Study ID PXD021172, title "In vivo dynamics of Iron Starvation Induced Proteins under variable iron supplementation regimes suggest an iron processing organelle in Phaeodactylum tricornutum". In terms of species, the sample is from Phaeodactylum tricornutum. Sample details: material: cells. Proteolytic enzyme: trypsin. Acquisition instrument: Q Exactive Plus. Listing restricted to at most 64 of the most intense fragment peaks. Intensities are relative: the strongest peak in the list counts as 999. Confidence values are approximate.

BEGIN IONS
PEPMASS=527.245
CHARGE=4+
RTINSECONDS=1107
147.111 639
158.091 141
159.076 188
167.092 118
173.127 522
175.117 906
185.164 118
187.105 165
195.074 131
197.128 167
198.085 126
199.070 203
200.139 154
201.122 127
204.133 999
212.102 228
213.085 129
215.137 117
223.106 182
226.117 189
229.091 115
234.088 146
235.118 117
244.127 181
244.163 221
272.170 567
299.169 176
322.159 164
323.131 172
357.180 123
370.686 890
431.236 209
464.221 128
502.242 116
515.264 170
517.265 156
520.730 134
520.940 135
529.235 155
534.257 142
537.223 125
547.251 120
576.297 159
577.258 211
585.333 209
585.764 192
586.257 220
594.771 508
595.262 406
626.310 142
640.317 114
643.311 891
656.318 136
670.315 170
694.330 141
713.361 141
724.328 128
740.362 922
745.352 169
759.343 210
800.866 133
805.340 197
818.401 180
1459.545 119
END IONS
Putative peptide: [Carbamidomethyl]-GNKDGFEIC[Carbamidomethyl]TVDHKEDGK
Certainty: 70%
Neutral mass: 2104.951 Da
Ion assignments: 147.111 [y1], 204.133 [y2], 576.297 [y5], 713.361 [y6], 357.180 [y6^2], 464.221 [y8^2], 594.771 [y10^2], 229.091 [b2], 529.235 [b5], 805.340 [b7], 187.105 [y2-17], 585.764 [y10-18^2], 586.257 [y10-17^2]